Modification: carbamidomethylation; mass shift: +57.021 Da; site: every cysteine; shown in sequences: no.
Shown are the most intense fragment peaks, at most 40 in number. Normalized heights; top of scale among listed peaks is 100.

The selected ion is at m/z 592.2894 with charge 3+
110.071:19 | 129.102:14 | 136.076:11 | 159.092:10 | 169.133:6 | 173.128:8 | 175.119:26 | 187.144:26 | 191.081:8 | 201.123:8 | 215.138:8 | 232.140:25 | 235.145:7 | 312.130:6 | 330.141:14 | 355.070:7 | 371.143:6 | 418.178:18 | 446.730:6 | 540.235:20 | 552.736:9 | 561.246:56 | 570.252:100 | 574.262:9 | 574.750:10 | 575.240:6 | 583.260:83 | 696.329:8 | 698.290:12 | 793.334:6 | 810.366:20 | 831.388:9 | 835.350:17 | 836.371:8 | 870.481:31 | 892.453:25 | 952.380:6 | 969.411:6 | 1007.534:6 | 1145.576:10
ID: ISWEDHHPTLQQQR
Assignment confidence: 0.90
Formula: C77H115N25O24 | Mass error: -4.7 ppm | Bond coverage: 5 of 13 | Neutral mass: 1773.846 Da
Fragment ions:
m/z 110.071: imm(H)
m/z 159.092: imm(W)
m/z 173.128: a2
m/z 175.119: y1
m/z 201.123: b2
m/z 831.388: y13 2+
m/z 870.481: y7
m/z 1007.534: y8

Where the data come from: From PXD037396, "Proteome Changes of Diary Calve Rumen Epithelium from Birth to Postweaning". The sample under study is from Bos taurus. Sample details: strain: Holstein; material: rumen epithelium. The protein sample was treated with trypsin for digestion. Instrument used: Q Exactive HF. Fragmentation used: HCD.